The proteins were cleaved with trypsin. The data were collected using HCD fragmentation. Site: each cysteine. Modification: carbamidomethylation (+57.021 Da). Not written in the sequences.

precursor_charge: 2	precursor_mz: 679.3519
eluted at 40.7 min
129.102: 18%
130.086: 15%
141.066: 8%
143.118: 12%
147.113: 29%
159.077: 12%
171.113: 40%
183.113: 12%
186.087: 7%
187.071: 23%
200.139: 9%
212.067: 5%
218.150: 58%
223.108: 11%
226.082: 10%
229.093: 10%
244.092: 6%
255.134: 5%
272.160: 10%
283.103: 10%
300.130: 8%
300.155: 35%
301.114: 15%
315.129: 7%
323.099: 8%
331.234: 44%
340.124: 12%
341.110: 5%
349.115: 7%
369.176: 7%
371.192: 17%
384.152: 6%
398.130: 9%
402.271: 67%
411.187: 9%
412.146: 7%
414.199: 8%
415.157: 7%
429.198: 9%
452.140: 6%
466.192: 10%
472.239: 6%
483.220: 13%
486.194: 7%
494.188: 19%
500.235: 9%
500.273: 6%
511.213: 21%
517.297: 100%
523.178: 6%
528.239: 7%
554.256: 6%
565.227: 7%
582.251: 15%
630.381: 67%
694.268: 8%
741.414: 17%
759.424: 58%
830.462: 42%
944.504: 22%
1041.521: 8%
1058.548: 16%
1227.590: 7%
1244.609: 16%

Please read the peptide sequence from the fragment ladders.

Precursor at m/z 679.3519 and 2+, hence neutral mass 1356.689 Da.

y-ion series, C-terminus onward, starting at 19.018 (water plus a proton):
y1 147.113: +128.095 = K
y2 218.150: +71.037 = A
y3 331.234: +113.084 = L/I
y4 402.271: +71.037 = A
y5 517.297: +115.026 = maybe D
y6 630.381: +113.084 = L/I
y7 759.424: +129.043 = E
y8 830.462: +71.038 = A
y9 944.504: +114.042 = N
y10 1058.548: +114.044 = N
y? 1244.609: +186.061 = a gap (could be W, or A + D, or E + G, in either order)
From the final y ion to the whole peptide (MH+): 113.09 = L/I

Stepping through the b ions from the N-terminus, beginning from a proton (1.007):
b2 171.113: +170.106 = a gap (could be A + V, or G + L/I, in either order)
b3 300.155: +129.042 = E
b4 414.199: +114.044 = N
b5 528.239: +114.040 = N

Across the two ladders, b 171.113 to the complement of y 1244.609: 57.02 = G

These steps get as far as LGENNAEL<gap 115.026>ALAK, leaving the gaps open. Any L could be I.

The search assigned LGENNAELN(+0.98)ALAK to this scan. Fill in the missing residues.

The gap of 115.026 is N(+0.98), calculated 115.027.
Its calculated mass is 1356.689 Da, and the precursor gives 1356.689.

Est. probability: 99%
Annotated peaks: 129.102 = y1-H2O, 130.086 = y1-NH3, 143.118 = a2, 147.113 = y1, 159.077 = int(GE-CO), 171.113 = b2, 186.087 = int(NA), 187.071 = int(GE), 200.139 = y2-H2O, 218.150 = y2, 226.082 = int(EN-H2O), 229.093 = int(NN), 244.092 = int(EN), 272.160 = a3, 283.103 = int(GEN-H2O), 300.130 = int(NNA), 300.155 = b3, 301.114 = int(GEN), 315.129 = int(NAE), 331.234 = y3, 371.192 = int(N(+0.98)ALA), 402.271 = y4, 414.199 = b4, 415.157 = int(GENN), 429.198 = int(AELN(+0.98)), 500.273 = y5-NH3, 511.213 = b5-NH3, 517.297 = y5, 528.239 = b5, 582.251 = b6-NH3, 630.381 = y6, 741.414 = y7-H2O, 759.424 = y7, 830.462 = y8, 944.504 = y9, 1041.521 = y10-NH3, 1058.548 = y10, 1227.590 = y12-NH3, 1244.609 = y12